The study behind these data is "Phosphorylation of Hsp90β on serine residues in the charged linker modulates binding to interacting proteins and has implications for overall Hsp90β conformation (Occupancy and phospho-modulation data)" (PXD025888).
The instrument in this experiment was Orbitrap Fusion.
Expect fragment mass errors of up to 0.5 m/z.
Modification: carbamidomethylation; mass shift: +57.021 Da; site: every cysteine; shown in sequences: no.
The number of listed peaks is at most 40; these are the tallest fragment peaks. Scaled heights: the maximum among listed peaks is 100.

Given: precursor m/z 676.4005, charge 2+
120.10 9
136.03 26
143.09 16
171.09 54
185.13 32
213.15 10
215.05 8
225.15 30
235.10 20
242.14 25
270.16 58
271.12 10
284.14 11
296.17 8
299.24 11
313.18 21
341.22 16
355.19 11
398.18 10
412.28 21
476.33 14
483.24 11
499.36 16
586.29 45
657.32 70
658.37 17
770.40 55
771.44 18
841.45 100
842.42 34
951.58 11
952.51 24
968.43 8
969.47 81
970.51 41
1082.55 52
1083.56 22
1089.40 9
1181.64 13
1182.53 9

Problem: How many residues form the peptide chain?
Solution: It contains 13 residues.

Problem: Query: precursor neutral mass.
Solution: Mass (neutral) 1350.786 Da, computed as (m/z − 1.00728) × 2.

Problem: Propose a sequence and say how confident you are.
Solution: VAVLQALASTVNR[Label:13C(6)15N(4)]
Match confidence: 99%

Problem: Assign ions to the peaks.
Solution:
185.13 → y(1)
299.24 → y(2)
398.18 → y(3)
499.36 → y(4)
586.29 → y(5)
657.32 → y(6)
770.40 → y(7)
841.45 → y(8)
969.47 → y(9)
1082.55 → y(10)
1181.64 → y(11)
171.09 → b(2)
270.16 → b(3)
412.28 → y(8)-18^2
951.58 → y(9)-18
952.51 → y(9)-17
476.33 → y(9)-18^2
143.09 → a(2)
242.14 → a(3)
355.19 → a(4)
483.24 → a(5)
658.37 → y(6) M+1
771.44 → y(7) M+1
842.42 → y(8) M+1
970.51 → y(9) M+1
1083.56 → y(10) M+1
1182.53 → y(11) M+1